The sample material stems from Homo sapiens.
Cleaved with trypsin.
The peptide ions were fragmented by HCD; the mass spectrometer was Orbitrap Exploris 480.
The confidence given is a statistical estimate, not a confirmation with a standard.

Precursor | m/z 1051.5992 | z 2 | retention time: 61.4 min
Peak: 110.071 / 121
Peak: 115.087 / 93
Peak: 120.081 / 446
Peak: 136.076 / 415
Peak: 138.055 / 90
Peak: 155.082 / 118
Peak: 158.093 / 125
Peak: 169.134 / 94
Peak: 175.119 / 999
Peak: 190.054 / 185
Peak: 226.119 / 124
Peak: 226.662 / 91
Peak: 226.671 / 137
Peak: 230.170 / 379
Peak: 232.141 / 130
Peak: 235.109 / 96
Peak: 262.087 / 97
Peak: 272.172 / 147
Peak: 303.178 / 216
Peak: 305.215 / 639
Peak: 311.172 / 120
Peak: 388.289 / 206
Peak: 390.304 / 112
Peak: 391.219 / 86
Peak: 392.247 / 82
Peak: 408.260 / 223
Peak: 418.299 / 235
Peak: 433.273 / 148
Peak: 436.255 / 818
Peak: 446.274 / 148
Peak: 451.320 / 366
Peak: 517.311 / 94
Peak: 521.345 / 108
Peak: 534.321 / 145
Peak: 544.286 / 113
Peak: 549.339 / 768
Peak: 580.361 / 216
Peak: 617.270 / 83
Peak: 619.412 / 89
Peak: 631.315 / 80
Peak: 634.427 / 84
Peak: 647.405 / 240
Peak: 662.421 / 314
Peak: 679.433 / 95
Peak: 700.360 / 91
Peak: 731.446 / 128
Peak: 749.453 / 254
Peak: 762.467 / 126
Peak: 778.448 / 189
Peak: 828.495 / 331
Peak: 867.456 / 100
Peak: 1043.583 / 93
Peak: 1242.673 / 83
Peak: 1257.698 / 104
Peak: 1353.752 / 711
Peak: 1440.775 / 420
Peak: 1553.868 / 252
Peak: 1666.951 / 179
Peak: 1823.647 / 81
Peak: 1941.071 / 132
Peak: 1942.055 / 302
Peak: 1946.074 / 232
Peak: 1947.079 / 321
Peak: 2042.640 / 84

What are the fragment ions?
175.119 (y1) | 446.274 (y4) | 517.311 (y5) | 731.446 (y7) | 828.495 (y8) | 1043.583 (y10) | 1353.752 (y14) | 1440.775 (y15) | 1553.868 (y16) | 1666.951 (y17) | 436.255 (b1) | 549.339 (b2) | 662.421 (b3) | 749.453 (b4) | 158.093 (y1-NH3) | 1257.698 (b10-NH3) | 408.260 (a1) | 521.345 (a2) | 634.427 (a3) | 155.082 (internal PG) | 226.119 (internal QP) | 311.172 (internal PGGV) | 305.215 (intact tag)

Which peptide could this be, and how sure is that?
(+304.21)-MLLSPGGVSQPLTASLAR
Assignment confidence: firm, 99%
Lower-ranked matches: none in contention

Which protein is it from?
Coiled-coil domain-containing protein 137 (CCDC137, Q6PK04), residues 230 to 247.

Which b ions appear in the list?
b1, b2, b3 and b4.